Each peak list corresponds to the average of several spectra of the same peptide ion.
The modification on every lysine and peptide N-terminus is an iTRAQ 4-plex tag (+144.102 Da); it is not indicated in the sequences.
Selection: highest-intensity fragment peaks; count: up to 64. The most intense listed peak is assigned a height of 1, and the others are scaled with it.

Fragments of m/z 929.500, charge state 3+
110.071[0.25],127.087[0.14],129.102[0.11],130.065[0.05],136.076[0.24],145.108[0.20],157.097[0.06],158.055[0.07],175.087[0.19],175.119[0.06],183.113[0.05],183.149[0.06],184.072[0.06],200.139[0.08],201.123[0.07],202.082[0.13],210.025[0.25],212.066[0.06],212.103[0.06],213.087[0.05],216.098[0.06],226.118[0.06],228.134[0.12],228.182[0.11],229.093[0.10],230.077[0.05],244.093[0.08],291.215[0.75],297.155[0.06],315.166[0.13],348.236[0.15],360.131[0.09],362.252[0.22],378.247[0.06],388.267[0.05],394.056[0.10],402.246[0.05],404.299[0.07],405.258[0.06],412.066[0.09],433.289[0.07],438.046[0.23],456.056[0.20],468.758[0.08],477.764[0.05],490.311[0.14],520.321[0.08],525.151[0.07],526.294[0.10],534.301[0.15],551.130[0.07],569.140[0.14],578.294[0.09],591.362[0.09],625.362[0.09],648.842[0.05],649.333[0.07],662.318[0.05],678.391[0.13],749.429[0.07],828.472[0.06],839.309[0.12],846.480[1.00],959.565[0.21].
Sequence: MIHVIESVQDIDVITDQSVTQK
Confidence in the match: strong
Other possibilities: n/a
Calculated mass: 2785.4775 Da
Bonds covered: 6 of 21
Peak identities:
y(1): 291.215
y(3): 520.321
b(3): 526.294
b(4): 625.362
b(7)^2: 477.764
b(10)^2: 648.842
y(2)-NH3: 402.246
b(7)-H2O^2: 468.758
imm. H: 110.071
whole tag: 145.108
b(10)^2 13C: 649.333

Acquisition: The sample was sourced from Plasmodium falciparum. Fragmentation was carried out by HCD.